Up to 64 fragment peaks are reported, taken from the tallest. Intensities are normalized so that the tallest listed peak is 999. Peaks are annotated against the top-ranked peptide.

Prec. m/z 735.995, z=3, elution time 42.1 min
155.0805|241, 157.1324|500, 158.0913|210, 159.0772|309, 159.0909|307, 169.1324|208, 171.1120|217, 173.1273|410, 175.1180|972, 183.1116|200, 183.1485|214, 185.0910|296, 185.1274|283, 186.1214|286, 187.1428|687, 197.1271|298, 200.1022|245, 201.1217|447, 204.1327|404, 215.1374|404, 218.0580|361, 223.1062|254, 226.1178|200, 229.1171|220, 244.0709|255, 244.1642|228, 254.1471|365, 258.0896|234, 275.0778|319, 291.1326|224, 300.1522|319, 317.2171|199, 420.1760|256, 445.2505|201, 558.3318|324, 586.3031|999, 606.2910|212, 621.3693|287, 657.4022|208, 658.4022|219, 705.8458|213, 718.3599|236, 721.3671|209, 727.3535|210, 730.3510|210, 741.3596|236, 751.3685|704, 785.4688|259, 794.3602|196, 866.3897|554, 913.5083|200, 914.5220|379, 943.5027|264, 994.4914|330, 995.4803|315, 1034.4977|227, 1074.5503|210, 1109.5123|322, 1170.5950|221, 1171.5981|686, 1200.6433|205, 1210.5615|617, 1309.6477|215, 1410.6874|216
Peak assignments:
y1: 175.1180
y6: 751.3685
y7: 866.3897
y8: 994.4914
y9: 1109.5123
y10: 1210.5615
y11: 1309.6477
y12: 1410.6874
y12++: 705.8458
y13++: 741.3596
b2: 218.0580
b3: 275.0778
y1-NH3: 158.0913
Top candidate: C[Carbamidomethyl]GGTDSFATVTDKDGSE[Carbamidomethyl]VFR
Confidence: 70%
Precursor neutral mass: 2204.963 Da

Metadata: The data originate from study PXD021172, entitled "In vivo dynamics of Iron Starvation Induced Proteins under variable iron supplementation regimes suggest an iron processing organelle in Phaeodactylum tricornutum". Source species: Phaeodactylum tricornutum. The proteins underwent trypsin digestion. Instrument: Q Exactive Plus.